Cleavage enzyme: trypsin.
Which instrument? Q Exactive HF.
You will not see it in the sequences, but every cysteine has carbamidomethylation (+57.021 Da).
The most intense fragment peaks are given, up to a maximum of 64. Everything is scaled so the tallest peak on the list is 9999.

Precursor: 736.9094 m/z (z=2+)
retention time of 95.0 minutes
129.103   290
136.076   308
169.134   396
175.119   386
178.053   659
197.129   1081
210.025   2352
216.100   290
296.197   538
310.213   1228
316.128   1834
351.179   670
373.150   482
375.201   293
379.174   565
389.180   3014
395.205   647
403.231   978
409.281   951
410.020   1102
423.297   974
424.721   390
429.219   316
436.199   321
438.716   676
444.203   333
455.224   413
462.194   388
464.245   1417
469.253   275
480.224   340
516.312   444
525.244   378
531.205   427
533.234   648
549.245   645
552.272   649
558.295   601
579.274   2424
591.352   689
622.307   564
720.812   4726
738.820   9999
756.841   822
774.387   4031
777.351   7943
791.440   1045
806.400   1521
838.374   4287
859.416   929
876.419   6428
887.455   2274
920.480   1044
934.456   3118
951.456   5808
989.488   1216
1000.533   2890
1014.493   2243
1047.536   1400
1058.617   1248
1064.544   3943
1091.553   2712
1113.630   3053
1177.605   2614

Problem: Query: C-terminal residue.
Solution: It is arginine (R).

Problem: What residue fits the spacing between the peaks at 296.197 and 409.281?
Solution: The match is leucine or isoleucine (L/I): gap 113.084, residue mass 113.084.

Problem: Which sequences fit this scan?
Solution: VPVLLITDSM(ox)AAAR - 0.99

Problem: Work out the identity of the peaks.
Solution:
175.119 → y_1
838.374 → y_8
951.456 → y_9
1064.544 → y_10
197.129 → b_2
296.197 → b_3
409.281 → b_4
887.455 → y_9-CH4SO
1113.630 → y_11-CH4SO
169.134 → a_2